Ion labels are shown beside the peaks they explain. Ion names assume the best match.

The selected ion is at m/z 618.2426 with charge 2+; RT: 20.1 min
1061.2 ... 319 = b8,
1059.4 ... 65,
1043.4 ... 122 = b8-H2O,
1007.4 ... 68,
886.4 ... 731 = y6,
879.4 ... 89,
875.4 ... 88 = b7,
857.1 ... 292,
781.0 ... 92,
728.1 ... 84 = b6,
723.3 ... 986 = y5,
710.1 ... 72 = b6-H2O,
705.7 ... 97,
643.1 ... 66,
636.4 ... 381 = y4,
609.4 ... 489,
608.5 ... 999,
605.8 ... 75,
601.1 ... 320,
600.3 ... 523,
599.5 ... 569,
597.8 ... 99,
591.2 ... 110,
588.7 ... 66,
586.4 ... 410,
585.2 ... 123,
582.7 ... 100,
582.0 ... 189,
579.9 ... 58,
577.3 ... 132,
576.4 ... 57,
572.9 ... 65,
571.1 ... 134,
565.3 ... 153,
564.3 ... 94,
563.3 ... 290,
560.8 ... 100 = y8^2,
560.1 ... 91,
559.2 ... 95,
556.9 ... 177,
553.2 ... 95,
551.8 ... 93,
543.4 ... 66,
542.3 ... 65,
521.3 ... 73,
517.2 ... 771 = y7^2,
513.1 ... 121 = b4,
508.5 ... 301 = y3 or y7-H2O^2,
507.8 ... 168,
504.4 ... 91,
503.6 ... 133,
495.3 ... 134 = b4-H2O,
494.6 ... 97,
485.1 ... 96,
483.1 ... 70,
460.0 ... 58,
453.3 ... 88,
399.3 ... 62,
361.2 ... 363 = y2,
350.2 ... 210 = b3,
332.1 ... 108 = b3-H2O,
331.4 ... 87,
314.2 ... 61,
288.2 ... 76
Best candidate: DSM[Oxidation]YSQM[Oxidation]WR 0.99
Modifications: oxidation on M3 and oxidation on M7
Explained intensity: 39%
Bonds covered: 8 of 8
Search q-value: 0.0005
Protein match: Glutamate receptor ionotropic, delta-2 (Grid2, Q61625)
Species: Mus musculus
Stretches of unproven order: none

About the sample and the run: The analysed material came from Mus musculus. The peptides result from digestion with trypsin. Instrument used: LTQ Orbitrap. Fragmentation used: CID. Expect fragment mass errors of up to 0.5 m/z.